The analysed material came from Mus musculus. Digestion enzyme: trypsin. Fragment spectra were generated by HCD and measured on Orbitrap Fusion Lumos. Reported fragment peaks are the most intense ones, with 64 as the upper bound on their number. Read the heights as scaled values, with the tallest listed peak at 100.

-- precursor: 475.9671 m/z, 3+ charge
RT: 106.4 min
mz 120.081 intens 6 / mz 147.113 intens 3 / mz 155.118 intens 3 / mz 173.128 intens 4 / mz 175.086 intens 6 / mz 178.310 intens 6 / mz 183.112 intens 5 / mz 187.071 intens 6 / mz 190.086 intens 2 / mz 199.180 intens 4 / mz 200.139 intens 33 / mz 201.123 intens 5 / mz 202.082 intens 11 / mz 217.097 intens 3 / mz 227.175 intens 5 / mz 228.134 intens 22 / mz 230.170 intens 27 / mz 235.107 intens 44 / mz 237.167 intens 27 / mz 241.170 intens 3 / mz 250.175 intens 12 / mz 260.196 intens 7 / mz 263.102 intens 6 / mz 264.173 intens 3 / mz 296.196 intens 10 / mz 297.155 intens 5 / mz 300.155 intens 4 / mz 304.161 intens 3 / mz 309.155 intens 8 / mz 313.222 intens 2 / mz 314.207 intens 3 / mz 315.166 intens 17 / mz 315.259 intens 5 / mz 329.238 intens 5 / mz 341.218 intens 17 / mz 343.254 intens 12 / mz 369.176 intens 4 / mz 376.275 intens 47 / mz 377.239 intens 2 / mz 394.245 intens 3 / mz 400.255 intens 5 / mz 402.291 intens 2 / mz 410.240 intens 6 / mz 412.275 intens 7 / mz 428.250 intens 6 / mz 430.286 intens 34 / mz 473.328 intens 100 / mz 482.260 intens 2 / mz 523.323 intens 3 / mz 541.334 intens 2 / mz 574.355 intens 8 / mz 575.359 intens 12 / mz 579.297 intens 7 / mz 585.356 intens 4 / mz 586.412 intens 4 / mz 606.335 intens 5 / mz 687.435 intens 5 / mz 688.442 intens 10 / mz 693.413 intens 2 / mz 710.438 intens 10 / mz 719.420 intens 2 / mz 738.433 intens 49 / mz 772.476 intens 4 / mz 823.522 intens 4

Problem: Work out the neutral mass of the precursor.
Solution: Computed: 1424.879 Da. Method: (m/z − 1.00728) × 3.

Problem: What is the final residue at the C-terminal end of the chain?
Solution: Lysine, symbol K.

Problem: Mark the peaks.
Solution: 473.328 (y2), 376.275 (y1), 200.139 (a2), 230.170 (cleaved tag), 237.167 (y2++), 228.134 (b2), 341.218 (b3), 296.196 (internal LLS-H2O), 400.255 (y9+++), 300.155 (internal IGE), 772.476 (y5), 586.412 (y3), 523.323 (b5-H2O), 314.207 (internal LLS), 541.334 (b5), 313.222 (a3)

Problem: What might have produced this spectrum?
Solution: NILLSIGELPK[+229.1629] (prob. 0.98)